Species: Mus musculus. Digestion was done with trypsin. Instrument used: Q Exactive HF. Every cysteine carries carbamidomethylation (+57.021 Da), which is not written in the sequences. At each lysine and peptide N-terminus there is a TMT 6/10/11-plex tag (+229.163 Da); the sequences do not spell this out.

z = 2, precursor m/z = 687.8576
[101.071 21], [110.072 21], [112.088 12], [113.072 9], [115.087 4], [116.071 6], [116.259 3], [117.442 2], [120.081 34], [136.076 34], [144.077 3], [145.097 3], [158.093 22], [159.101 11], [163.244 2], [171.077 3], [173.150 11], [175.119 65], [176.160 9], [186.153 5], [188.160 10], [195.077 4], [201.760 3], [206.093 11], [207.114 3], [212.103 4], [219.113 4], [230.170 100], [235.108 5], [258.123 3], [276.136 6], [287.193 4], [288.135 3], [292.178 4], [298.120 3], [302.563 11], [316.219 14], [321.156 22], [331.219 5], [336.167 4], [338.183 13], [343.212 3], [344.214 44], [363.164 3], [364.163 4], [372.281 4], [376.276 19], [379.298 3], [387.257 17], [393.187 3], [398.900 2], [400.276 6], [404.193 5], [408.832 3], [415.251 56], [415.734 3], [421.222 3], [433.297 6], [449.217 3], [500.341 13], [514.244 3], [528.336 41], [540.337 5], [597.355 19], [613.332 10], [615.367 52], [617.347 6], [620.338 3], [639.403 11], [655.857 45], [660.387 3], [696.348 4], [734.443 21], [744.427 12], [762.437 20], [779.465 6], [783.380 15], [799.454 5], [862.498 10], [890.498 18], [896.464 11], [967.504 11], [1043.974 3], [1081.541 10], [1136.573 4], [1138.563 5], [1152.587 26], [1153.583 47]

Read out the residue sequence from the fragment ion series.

The 2+ precursor at m/z 687.8576 corresponds to a neutral mass of 1373.701 Da.

From a start of one proton (1.007), the b ions read from the N-terminal end:
b1 344.214: +343.207 = N with the terminal +229.16
b2 415.251: +71.037 = A
b3 528.336: +113.085 = L/I
b4 615.367: +87.031 = S
b5 762.437: +147.070 = F
b6 890.498: +128.061 = Q
Gap from the last b ion to MH+ - H2O: 466.20 = an open gap

Putting the steps together: NALSFQ[gap 466.20]. This is not a full sequence. Any L could be I.

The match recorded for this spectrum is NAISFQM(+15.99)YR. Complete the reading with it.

466.20 Da is M(+15.99)YR, whose residues add up to 466.200.
Whole peptide: calculated 1373.696 Da, measured 1373.701.

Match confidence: 0.99
Peak annotations: imm Q at 101.071 | imm R-NH3 at 112.088 | imm F at 120.081 | imm Y at 136.076 | y1-NH3 at 158.093 | y1 at 175.119 | int. SF-CO at 207.114 | whole tag at 230.170 | int. SF at 235.108 | int. FQ at 276.136 | a1 at 316.219 | y2-NH3 at 321.156 | y2 at 338.183 | b1 at 344.214 | int. SFQ at 363.164 | a2 at 387.257 | b2 at 415.251 | y3-CH4SO at 421.222 | a3 at 500.341 | b3 at 528.336 | b4-H2O at 597.355 | b4 at 615.367 | precursor-CH4SO++ at 655.857 | y5-CH4SO at 696.348 | a5 at 734.443 | b5-H2O at 744.427 | b5 at 762.437 | y6-CH4SO at 783.380 | a6 at 862.498 | b6 at 890.498 | y7-CH4SO at 896.464 | y8-CH4SO at 967.504